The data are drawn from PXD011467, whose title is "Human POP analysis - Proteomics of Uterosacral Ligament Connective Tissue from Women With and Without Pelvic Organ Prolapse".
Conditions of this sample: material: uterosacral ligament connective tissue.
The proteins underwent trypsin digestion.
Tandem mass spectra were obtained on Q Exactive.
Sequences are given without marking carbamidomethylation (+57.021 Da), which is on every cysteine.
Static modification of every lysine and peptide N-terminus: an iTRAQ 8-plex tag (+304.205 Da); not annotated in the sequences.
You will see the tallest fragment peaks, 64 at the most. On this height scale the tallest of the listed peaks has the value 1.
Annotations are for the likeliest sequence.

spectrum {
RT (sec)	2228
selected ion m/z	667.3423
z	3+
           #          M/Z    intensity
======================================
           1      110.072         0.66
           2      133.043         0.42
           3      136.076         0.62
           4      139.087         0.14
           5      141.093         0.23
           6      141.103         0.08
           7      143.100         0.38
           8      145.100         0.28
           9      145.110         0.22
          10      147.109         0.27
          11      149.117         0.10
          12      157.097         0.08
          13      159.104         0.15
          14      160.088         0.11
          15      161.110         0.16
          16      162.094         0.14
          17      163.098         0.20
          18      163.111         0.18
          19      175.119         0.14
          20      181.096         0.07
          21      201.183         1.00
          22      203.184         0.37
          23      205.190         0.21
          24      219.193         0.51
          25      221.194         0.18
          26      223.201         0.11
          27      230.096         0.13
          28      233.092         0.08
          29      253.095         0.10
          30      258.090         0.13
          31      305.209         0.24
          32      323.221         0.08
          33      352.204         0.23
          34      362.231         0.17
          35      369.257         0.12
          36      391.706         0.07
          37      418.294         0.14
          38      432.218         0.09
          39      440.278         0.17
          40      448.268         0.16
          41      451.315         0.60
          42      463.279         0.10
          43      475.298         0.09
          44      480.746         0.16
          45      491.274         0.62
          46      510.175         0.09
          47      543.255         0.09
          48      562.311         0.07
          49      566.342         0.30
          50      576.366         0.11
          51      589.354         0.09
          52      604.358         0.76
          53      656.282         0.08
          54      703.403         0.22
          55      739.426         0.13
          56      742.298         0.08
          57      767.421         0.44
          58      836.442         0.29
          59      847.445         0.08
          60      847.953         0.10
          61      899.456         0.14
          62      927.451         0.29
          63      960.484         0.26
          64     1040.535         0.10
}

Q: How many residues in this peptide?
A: 11 residues in total.

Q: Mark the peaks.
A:
immonium H 110.072
immonium C(cam) 133.043
immonium Y 136.076
internal PC-CO 230.096
internal PC 258.090
tag ion 305.209
y3++ 352.204
b1 362.231
y4++ 432.218
y1 451.315
a2 463.279
y5++ 480.746
b2 491.274
internal PCHD 510.175
y2 566.342
a3 576.366
b3 604.358
y3 703.403
a4 739.426
b4 767.421
a5 899.456
b5 927.451
y5 960.484
b6 1040.535

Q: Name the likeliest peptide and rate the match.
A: GELYCLPCHDK (very strong)

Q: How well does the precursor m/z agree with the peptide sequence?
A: Referenced to the computed m/z of 667.3445, the error is -3.3 ppm.